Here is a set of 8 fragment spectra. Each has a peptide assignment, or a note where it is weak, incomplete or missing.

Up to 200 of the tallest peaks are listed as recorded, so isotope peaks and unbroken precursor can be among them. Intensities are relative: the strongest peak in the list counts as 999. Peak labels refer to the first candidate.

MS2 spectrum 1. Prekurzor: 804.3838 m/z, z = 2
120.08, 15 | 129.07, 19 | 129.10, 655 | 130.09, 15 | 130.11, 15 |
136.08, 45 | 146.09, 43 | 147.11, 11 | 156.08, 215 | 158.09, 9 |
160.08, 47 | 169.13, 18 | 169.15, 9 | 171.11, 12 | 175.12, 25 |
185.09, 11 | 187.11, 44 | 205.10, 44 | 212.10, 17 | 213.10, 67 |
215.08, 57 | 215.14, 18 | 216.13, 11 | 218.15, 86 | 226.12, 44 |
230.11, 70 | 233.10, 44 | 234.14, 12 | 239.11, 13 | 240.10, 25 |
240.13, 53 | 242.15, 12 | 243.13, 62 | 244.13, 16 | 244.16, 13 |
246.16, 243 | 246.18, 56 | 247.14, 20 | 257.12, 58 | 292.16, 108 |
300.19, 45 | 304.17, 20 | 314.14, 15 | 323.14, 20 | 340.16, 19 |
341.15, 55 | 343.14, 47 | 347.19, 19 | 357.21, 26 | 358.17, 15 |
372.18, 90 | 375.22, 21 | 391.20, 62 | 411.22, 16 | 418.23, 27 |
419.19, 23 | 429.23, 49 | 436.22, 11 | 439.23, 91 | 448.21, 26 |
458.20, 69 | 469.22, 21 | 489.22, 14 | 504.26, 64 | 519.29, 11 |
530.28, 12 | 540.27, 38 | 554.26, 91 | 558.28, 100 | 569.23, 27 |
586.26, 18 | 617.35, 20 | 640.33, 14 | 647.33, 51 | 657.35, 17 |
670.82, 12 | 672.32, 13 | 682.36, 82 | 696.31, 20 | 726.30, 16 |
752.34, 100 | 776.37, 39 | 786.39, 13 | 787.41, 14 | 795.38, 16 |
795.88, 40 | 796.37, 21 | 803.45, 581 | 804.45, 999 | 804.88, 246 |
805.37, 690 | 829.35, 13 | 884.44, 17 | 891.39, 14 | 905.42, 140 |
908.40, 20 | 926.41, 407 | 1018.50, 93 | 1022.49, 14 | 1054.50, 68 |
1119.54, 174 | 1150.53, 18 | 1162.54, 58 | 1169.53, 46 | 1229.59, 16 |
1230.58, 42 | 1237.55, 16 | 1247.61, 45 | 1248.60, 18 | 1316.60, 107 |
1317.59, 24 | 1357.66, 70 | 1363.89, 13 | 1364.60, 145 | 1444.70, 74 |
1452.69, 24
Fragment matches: y(2) = 218.15; y(3) = 347.19; y(4) = 418.23; y(6) = 647.33; y(7) = 776.37; y(8) = 905.42; y(9) = 1018.50; y(10) = 1119.54; y(11) = 1247.61; b(2) = 233.10; b(4) = 489.22; y(11)-H2O = 1229.59; y(11)-NH3 = 1230.58; y(12)-H2O = 1357.66; b(2)-H2O = 215.08; b(3)-H2O = 343.14; a(2) = 205.10; precursor-H2O++ = 795.38; precursor-NH3++ = 795.88
Peptide: MTQQTLEETQAEKA
Posterior probability: 99%
Next best: nothing close

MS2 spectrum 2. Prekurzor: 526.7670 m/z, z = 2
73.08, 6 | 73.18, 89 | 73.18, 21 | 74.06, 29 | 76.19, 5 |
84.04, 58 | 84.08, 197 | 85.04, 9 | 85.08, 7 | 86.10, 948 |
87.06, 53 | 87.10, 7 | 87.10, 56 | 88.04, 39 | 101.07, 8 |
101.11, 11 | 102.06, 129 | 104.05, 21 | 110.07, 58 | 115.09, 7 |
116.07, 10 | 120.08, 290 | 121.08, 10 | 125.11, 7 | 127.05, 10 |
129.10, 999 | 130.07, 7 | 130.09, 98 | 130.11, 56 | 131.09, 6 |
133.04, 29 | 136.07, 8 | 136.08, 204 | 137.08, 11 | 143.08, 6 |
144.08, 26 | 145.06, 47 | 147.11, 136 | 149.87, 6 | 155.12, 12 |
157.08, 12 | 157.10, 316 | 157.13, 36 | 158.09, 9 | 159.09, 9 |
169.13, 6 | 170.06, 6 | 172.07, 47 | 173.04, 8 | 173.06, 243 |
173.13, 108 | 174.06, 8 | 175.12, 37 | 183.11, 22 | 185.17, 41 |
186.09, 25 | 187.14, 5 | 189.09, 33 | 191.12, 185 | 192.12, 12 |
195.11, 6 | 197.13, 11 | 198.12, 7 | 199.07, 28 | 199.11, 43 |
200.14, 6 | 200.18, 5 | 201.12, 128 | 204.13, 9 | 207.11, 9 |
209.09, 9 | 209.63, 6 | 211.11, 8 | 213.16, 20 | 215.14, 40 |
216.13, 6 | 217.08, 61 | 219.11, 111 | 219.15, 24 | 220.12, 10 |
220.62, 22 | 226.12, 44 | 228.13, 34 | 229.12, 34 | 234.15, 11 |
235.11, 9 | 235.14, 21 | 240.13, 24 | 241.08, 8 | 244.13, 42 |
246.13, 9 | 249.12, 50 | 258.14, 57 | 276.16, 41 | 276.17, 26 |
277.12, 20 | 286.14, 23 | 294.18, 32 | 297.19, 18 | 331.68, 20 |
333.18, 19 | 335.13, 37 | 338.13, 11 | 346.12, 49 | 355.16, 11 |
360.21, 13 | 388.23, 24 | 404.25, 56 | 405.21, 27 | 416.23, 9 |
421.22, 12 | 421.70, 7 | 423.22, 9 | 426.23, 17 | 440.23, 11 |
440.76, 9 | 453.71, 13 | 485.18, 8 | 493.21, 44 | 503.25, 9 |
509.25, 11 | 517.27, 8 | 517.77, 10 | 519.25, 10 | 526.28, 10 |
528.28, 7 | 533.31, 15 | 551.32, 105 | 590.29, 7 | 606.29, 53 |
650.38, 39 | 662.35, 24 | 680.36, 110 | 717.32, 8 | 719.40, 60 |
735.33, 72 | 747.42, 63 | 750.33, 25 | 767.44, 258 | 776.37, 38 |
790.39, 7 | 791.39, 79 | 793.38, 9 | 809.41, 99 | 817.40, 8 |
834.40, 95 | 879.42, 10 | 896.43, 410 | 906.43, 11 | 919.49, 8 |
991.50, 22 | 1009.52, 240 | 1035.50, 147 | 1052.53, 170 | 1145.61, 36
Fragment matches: y(1) = 147.11; y(2) = 276.16; y(3) = 404.25; y(4) = 551.32; y(5) = 680.36; y(6) = 809.41; y(6)++ = 405.21; y(7) = 896.43; b(1) = 157.10; b(2) = 244.13; b(7)++ = 453.71; y(1)-NH3 = 130.09; y(2)-H2O = 258.14; y(4)-H2O = 533.31; y(5)-H2O = 662.35; y(5)-H2O++ = 331.68; y(6)-H2O = 791.39; b(2)-H2O = 226.12; b(3)-H2O = 355.16; a(1) = 129.10; a(2) = 216.13; precursor = 1052.53; int(SE-CO) = 189.09; int(SE-H2O) = 199.07; int(SE) = 217.08; int(EF-CO) = 249.12; int(FK) = 276.17; int(EF) = 277.12; int(SEE) = 346.12; imm(E-H2O) = 84.04; imm(K-NH3) = 84.08; imm(L/I) = 86.10; imm(K) = 101.11; imm(E) = 102.06; imm(F) = 120.08; imm(K-NH3) M+1 = 85.08; imm(L/I) M+1 = 87.10; imm(F) M+1 = 121.08; a(1) M+1 = 130.11; y(1)-NH3 M+1 = 131.09
Peptide: [Carbamyl]-LSEEFKEK
Posterior probability: 85%
Next best: nothing close

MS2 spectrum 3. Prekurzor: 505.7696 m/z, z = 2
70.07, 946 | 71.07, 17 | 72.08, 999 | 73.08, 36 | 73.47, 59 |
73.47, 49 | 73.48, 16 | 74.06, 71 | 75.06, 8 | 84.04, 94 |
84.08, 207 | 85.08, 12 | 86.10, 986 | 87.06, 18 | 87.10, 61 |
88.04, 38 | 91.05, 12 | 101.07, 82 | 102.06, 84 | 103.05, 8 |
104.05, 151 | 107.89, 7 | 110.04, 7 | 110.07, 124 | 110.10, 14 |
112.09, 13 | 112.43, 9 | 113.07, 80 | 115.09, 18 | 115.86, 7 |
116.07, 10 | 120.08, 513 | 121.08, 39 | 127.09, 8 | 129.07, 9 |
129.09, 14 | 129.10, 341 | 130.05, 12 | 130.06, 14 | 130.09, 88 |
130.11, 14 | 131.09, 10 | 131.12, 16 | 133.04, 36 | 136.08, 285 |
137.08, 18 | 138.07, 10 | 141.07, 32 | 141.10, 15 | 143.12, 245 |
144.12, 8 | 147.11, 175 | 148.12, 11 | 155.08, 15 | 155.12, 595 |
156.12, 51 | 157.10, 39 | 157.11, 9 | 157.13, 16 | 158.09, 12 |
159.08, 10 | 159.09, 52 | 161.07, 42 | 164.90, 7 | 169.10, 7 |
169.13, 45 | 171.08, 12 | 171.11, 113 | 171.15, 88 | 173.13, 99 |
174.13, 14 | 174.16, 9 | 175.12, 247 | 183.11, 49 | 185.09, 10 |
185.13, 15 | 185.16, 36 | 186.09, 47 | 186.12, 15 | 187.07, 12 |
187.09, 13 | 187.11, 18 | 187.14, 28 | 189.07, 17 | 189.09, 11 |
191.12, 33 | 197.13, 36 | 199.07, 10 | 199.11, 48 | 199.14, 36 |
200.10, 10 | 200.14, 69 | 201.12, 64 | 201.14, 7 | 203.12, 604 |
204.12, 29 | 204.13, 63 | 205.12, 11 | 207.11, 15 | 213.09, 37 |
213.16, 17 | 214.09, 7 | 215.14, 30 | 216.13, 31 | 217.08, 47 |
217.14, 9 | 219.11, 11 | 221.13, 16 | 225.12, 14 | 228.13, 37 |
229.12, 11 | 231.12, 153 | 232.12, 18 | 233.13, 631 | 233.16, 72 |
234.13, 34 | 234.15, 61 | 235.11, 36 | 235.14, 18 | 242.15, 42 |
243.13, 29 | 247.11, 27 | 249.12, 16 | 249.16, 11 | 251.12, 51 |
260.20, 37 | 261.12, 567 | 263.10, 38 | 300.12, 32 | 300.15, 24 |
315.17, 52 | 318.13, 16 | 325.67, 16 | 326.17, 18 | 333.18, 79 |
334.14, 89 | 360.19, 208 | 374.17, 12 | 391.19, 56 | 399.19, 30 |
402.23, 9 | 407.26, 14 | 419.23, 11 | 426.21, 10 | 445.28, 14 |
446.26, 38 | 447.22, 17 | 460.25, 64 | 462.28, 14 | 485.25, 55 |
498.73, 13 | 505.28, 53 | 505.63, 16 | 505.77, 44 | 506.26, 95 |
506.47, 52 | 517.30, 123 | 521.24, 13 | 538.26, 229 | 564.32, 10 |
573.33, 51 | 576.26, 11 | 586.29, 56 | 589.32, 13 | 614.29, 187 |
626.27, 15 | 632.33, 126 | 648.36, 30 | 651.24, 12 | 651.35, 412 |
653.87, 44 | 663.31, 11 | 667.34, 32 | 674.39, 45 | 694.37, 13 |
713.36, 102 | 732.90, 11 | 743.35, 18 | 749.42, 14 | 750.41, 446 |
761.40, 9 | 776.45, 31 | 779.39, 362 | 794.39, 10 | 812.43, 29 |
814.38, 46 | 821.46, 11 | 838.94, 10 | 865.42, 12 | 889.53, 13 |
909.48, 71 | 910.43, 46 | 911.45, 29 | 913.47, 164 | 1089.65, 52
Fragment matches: y(1) = 175.12; y(3) = 391.19; y(4) = 538.26; y(5) = 651.35; y(6) = 750.41; y(7) = 913.47; b(2) = 261.12; b(3) = 360.19; y(1)-H2O = 157.11; y(1)-NH3 = 158.09; y(3)-NH3 = 374.17; y(4)-NH3 = 521.24; a(2) = 233.13; precursor++ = 505.77; int(VL-CO) = 185.16; int(TD-CO) = 189.09; int(TD-H2O) = 199.07; int(VL) = 213.16; int(TD) = 217.08; int(FT-CO) = 221.13; int(FT) = 249.12; imm(P) = 70.07; imm(V) = 72.08; imm(T) = 74.06; imm(L/I) = 86.10; imm(D) = 88.04; imm(R-NH3) = 112.09; imm(F) = 120.08; imm(Y) = 136.08; imm(P) M+1 = 71.07; imm(V) M+1 = 73.08; imm(L/I) M+1 = 87.10; imm(F) M+1 = 121.08; imm(Y) M+1 = 137.08
Peptide: PYVLFTDR
Posterior probability: 99%
Next best: nothing close

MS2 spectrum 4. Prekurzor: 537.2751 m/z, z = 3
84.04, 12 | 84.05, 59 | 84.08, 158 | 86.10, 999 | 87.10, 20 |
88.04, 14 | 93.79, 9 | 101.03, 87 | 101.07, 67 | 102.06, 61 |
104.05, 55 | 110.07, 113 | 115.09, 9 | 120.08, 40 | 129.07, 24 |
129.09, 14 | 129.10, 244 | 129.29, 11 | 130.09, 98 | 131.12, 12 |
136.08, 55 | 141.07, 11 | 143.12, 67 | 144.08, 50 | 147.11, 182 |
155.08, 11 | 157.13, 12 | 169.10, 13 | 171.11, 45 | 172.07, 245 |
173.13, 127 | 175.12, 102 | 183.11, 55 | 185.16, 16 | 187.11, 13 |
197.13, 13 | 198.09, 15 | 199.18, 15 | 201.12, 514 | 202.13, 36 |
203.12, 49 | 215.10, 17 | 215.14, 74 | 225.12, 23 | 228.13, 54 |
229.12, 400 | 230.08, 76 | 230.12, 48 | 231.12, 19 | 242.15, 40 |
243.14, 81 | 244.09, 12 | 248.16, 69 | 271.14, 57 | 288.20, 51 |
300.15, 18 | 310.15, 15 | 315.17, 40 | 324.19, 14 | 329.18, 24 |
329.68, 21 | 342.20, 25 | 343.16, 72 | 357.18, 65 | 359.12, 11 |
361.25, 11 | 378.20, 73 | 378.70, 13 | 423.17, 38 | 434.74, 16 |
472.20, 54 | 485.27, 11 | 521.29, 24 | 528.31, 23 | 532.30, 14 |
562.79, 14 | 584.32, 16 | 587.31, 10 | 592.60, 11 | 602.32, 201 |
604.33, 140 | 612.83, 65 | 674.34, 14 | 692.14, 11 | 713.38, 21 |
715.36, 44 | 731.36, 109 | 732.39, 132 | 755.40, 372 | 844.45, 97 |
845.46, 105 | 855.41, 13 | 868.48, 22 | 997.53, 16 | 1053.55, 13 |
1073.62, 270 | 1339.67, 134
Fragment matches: y(1) = 175.12; y(4) = 521.29; y(5)++ = 329.68; y(6) = 755.40; y(6)++ = 378.20; y(7) = 868.48; y(7)++ = 434.74; y(8) = 997.53; y(10)++ = 584.32; y(11)++ = 612.83; y(12) = 1339.67; b(1) = 101.03; b(2) = 172.07; b(3) = 271.14; b(9) = 855.41; a(2) = 144.08; int(GGL) = 228.13; int(DGG) = 230.08; int(GLE) = 300.15; int(AVDG) = 343.16; int(GGLE) = 357.18; imm(E-H2O) = 84.05; imm(K-NH3) = 84.08; imm(L/I) = 86.10; imm(D) = 88.04; imm(E) = 102.06; imm(M) = 104.05; imm(H) = 110.07; imm(L/I) M+1 = 87.10
Peptide: [Carbamyl]-GAVDGGLEIPHSMKR
Posterior probability: 85%
Next best: nothing close

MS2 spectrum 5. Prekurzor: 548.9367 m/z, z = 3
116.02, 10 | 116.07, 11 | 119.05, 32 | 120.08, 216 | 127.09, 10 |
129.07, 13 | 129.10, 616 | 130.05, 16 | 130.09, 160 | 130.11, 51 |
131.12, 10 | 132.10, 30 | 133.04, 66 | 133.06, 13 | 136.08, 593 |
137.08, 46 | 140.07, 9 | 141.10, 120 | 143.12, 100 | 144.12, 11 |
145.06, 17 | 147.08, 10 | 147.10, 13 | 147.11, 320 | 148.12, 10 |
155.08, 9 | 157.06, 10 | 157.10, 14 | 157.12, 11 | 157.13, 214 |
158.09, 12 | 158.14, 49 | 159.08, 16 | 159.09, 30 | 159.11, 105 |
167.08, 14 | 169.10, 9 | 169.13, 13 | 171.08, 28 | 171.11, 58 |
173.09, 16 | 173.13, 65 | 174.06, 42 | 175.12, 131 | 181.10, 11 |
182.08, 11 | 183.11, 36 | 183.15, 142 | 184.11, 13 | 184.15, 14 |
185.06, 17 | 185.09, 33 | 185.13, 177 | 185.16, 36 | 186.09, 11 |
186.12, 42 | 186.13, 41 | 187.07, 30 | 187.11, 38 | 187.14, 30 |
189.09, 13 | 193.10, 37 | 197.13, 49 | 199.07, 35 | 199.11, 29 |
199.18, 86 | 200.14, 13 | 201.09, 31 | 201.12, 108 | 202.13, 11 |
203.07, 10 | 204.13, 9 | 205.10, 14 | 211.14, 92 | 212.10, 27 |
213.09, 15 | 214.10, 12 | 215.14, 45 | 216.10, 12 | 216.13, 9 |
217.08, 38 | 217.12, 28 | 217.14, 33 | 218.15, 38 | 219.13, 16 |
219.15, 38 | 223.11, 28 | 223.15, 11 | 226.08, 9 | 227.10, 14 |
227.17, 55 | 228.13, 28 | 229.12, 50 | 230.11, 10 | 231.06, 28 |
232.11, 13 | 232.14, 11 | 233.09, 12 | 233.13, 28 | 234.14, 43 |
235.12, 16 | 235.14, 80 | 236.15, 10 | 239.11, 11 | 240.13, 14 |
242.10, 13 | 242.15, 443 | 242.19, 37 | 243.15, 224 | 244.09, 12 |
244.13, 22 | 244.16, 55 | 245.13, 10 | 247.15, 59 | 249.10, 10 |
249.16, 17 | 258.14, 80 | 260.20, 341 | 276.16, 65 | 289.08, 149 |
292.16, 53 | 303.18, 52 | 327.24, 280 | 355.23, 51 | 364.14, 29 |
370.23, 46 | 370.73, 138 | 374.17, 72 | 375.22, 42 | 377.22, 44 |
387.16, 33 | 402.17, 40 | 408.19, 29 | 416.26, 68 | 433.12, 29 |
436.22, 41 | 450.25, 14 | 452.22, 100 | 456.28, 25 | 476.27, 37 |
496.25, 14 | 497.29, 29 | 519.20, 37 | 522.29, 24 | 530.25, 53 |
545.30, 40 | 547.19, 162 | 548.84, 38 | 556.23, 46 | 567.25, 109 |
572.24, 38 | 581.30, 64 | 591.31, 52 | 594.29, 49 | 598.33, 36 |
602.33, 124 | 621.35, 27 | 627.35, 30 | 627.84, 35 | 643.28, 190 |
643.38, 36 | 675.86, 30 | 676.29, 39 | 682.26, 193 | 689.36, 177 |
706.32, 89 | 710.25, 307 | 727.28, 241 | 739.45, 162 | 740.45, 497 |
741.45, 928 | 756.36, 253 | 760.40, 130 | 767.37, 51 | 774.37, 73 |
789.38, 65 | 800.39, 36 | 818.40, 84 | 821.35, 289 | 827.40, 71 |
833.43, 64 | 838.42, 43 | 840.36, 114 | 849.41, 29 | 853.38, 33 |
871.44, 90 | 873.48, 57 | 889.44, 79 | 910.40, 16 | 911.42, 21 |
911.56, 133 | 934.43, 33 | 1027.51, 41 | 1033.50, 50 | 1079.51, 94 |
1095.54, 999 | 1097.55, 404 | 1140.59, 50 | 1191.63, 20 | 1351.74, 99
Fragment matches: y(1) = 175.12; y(2) = 303.18; y(3) = 416.26; y(4) = 545.30; y(5) = 602.33; y(6) = 689.36; y(7) = 818.40; y(8) = 889.44; b(4) = 572.24; b(5) = 643.28; b(6) = 756.36; b(7) = 827.40; y(1)-NH3 = 158.09; y(7)-H2O = 800.39; y(8)-H2O = 871.44
Peptide: [Carbamyl]-QRDEALAESGELQR
Posterior probability: 30%
Next best: nothing close

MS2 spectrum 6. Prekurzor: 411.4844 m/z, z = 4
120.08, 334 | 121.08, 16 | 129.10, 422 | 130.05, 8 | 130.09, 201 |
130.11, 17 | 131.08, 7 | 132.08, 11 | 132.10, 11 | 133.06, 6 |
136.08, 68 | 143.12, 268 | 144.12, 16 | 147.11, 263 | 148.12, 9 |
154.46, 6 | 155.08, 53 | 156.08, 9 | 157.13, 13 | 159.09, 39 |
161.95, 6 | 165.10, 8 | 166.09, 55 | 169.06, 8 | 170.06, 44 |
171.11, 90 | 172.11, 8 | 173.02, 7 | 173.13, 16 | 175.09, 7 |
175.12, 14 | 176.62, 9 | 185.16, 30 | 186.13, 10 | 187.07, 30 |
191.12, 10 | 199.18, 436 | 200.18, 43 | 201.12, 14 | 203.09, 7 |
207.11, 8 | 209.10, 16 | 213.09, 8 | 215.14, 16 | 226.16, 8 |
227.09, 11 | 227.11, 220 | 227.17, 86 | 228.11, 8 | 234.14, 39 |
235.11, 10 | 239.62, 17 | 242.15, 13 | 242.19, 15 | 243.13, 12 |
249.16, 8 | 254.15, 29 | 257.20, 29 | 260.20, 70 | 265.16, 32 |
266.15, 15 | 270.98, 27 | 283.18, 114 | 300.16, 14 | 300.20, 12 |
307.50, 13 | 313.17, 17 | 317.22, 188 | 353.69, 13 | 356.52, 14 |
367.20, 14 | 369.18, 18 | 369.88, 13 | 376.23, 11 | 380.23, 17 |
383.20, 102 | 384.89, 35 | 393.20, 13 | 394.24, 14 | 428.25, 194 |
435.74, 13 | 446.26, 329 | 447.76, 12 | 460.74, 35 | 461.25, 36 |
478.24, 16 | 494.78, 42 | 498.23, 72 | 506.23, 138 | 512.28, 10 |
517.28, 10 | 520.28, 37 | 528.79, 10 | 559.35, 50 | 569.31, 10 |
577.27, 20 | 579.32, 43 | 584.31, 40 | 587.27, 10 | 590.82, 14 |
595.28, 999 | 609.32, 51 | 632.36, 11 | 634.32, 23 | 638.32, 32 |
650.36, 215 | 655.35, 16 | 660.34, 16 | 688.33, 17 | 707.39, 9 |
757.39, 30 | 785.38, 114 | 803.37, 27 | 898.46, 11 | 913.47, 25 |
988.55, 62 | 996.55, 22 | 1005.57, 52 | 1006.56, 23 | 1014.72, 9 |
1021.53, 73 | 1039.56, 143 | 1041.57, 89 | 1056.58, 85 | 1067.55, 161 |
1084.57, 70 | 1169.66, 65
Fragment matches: y(1) = 147.11; y(2) = 260.20; y(3) = 317.22; y(4) = 446.26; y(5) = 559.35; b(1) = 172.11; b(2) = 300.20; b(5)++ = 283.18; b(8)+++ = 313.17; b(9) = 1084.57; y(1)-H2O = 129.10; y(1)-NH3 = 130.09; y(2)-H2O = 242.19; y(4)-H2O = 428.25; b(3)-NH3 = 380.23; b(8)-NH3++ = 460.74; b(9)-NH3 = 1067.55; b(10)-NH3++ = 590.82; b(11)-NH3++ = 655.35; a(9) = 1056.58; int(PPA) = 266.15; int(LEG) = 300.16; int(KPPA) = 394.24; int(PAKEDF) = 688.33; imm(F) = 120.08; imm(F) M+1 = 121.08; y(1)-H2O M+1 = 130.11; y(1) M+1 = 148.12; b(8)-NH3++ M+1 = 461.25
Peptide: [Carbamyl]-KKPPAKEDFLEGLK
Posterior probability: 90%
Next best: nothing close

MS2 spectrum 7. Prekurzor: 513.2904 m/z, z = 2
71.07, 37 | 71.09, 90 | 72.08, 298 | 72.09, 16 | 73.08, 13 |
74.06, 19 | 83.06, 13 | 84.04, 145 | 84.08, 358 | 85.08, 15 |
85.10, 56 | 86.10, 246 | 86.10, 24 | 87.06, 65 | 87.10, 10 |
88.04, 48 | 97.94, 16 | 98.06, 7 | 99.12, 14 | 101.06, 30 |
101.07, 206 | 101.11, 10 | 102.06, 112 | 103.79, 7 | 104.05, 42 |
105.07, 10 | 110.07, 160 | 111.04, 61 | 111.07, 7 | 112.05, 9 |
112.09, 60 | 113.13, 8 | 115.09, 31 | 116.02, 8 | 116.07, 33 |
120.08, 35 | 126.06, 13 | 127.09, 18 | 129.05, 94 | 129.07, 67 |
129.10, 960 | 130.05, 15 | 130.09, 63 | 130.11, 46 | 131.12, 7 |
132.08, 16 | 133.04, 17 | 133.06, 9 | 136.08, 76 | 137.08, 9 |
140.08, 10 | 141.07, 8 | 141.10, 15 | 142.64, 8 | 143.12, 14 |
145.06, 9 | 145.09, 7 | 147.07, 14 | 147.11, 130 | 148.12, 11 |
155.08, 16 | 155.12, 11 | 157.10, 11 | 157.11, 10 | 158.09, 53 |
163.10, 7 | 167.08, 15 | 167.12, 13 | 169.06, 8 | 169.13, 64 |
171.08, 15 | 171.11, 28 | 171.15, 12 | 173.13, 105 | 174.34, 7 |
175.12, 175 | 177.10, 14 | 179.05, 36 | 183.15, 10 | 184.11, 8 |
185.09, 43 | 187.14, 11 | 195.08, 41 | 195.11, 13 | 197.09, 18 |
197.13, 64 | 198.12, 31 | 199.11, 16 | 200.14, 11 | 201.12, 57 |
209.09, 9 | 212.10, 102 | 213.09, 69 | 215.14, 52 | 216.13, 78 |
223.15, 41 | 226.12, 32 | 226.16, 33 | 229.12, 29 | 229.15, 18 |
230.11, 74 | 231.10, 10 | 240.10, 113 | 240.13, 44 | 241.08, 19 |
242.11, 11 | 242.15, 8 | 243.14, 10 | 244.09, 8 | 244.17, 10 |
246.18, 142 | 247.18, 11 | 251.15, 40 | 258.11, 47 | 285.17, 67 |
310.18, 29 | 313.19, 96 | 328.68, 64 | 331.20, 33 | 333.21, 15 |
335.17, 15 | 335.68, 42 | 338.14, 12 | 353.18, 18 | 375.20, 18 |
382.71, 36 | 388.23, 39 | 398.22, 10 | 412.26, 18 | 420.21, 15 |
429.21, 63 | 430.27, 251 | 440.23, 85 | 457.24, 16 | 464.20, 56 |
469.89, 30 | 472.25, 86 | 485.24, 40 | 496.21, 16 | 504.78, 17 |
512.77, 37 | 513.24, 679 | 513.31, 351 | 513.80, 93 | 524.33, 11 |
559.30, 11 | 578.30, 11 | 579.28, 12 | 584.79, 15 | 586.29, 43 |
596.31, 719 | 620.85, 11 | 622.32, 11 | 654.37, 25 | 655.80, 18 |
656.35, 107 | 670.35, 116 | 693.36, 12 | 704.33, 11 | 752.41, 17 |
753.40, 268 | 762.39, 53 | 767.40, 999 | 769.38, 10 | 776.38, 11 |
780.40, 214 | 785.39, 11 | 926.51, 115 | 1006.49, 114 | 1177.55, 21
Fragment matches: y(2) = 246.18; y(3) = 333.21; y(4) = 430.27; b(2) = 129.07; b(3) = 285.17; b(6) = 596.31; b(8) = 780.40; y(2)-NH3 = 229.15; y(4)-H2O = 412.26; b(6)-H2O = 578.30; b(8)-H2O = 762.39; a(2) = 101.07; a(8) = 752.41; precursor-NH3++ = 504.78; int(PSK) = 313.19; imm(V) = 72.08; imm(K-NH3) = 84.08; imm(D) = 88.04; imm(K) = 101.11; imm(R-NH3) = 112.09; imm(V) M+1 = 73.08; imm(K-NH3) M+1 = 85.08; y(2) M+1 = 247.18
Peptide: AGRPVDPSKV
Posterior probability: 99%
Next best: nothing close

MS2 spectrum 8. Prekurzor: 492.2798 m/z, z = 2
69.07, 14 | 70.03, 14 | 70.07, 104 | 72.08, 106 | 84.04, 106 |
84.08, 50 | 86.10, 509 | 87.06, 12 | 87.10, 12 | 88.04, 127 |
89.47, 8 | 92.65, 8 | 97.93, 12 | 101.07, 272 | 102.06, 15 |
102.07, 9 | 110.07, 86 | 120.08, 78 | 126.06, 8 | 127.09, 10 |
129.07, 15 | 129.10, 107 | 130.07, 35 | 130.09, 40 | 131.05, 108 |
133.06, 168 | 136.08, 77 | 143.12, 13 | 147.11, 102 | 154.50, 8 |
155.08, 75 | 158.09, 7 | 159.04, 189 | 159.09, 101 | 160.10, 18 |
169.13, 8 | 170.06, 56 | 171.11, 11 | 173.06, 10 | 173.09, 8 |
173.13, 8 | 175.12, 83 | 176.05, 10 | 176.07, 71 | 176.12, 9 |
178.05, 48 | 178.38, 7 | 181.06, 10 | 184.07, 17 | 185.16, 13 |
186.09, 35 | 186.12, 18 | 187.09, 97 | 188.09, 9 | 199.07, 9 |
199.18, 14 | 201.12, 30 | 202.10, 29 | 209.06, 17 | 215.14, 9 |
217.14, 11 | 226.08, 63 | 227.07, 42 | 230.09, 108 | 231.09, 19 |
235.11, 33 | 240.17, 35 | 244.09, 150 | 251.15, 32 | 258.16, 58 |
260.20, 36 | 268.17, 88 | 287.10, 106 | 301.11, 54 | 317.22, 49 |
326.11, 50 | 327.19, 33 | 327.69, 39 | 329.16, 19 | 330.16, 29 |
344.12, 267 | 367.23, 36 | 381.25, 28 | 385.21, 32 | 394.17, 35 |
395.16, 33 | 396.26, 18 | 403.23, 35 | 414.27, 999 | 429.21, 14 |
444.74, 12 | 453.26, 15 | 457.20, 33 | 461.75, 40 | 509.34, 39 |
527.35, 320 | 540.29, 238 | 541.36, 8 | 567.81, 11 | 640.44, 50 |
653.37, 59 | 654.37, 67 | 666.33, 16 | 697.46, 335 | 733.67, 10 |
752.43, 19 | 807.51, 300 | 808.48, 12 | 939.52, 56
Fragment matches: y(1) = 147.11; y(2) = 260.20; y(3) = 317.22; y(4) = 414.27; y(5) = 527.35; y(6) = 640.44; y(7) = 697.46; b(1) = 159.04; b(2) = 287.10; b(3) = 344.12; b(4) = 457.20; y(1)-H2O = 129.10; y(1)-NH3 = 130.09; y(4)-H2O = 396.26; y(8)-NH3 = 808.48; b(3)-H2O = 326.11; a(1) = 131.05; a(4) = 429.21; int(PG-CO) = 127.09; int(GI-CO) = 143.12; int(PG) = 155.08; int(QG-CO) = 158.09; int(GI) = 171.11; int(QG) = 186.09; int(IPG) = 268.17; int(GIIP) = 381.25; imm(P) = 70.07; imm(Q-NH3) = 84.04; imm(K-NH3) = 84.08; imm(L/I) = 86.10; imm(D) = 88.04; imm(Q) = 101.07; imm(L/I) M+1 = 87.10; imm(Q) M+1 = 102.07
Peptide: [Carbamyl]-DQGIIPGIK
Posterior probability: 90%
Next best: nothing close

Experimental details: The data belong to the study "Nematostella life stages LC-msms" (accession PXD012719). organism=Nematostella vectensis. Proteolysis was carried out with trypsin. Measured on Q Exactive. Charge deconvolution was applied to those fragments whose charge was readable.